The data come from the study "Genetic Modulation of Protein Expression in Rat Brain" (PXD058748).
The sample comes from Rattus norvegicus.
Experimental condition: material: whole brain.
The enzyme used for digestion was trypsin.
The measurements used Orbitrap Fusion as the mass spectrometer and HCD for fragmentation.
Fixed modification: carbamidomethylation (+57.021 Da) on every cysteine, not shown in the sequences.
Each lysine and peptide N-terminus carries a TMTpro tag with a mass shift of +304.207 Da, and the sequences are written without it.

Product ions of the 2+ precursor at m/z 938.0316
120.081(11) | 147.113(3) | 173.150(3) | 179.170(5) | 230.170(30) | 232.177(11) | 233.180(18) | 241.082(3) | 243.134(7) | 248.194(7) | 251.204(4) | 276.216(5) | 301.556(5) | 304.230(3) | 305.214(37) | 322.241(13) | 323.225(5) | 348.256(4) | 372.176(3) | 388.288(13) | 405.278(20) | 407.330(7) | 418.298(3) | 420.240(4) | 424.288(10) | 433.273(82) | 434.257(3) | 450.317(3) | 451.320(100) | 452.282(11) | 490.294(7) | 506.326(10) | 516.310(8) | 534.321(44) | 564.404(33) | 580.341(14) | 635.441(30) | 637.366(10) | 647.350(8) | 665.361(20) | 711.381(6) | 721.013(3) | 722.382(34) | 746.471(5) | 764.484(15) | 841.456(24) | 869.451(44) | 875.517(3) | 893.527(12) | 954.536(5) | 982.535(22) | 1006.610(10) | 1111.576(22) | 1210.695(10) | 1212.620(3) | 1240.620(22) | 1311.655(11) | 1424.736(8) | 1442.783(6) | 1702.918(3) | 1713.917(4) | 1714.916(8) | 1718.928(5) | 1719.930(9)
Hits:
#1 QTMGFLEEALK | 99%
PTMs: only the fixed ones
Elemental formula: C72[13C]14H141N15[15N]4O24S
Matched intensity: 75%
Backbone bonds with an ion: 10 of 10
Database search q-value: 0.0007
From protein: Exocyst complex component 8 (Exoc8, O54924)
Position in protein: 614-624
Marked peaks:
451.320: y1
433.273: b1
534.321: b2
869.451: b5
305.214: whole tag
722.382: b4
564.404: y2
635.441: y3
841.456: a5
1240.620: b8
982.535: b6
1111.576: b7
665.361: b3
405.278: a1
764.484: y4
893.527: y5
1311.655: b9
120.081: Imm-F
1210.695: y8
506.326: a2
1006.610: y6
637.366: a3
647.350: b3-H2O
516.310: b2-H2O
1424.736: b10
243.134: int(LE)
1442.783: y10
746.471: y4-H2O
954.536: a6
875.517: y5-H2O
372.176: int(LEE)
1212.620: a8